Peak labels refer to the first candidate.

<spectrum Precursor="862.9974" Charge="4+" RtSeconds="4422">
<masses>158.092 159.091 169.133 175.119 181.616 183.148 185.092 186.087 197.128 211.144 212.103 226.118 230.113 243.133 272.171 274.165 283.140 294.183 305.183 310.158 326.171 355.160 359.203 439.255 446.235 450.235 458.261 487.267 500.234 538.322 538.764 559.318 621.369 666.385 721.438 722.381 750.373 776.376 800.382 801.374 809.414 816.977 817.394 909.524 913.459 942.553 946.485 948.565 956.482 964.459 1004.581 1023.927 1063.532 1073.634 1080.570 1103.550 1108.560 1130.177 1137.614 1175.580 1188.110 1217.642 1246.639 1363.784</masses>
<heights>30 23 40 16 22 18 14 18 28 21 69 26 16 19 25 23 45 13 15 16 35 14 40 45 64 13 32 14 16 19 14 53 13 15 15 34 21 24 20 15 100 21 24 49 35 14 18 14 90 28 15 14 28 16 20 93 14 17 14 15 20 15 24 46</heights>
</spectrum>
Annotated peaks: 305.18 (y3 +SAK), 948.57 (y9), 1073.63 (y19 2+), 1130.18 (y20 2+ +L), 1363.78 (y24 2+), 909.52 (y24 3+), 942.55 (y25 3+ +V), 186.09 (b2 +NA), 283.14 (b3 +P), 158.09 (a2), 159.09 (imm(W))
Likeliest peptide: NAPVELVPEQLLWVKVLSKEVETKTLTVSAK
Match probability: 0.90
PTMs: none; Molecular formula: C158H266N38O47; Calculated mass: 3447.9593 Da; Intensity explained: 16%; From protein: rRNA biogenesis protein RRP5 (Rrp5, Q9VC94); Residues: 741-771; Taxon: Drosophila melanogaster; Stretches of unproven order: N1-A2, V4-L6, P8-L11, W13-E22, T23-V28, S29-K31

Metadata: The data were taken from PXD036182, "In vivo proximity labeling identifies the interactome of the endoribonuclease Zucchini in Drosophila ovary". The biological material was derived from Drosophila melanogaster. Recorded for this sample: material: ovary; extract: streptavidin-enriched biotinylated peptides. The sample was digested using trypsin. Instrument: Orbitrap Eclipse (fragmentation by HCD).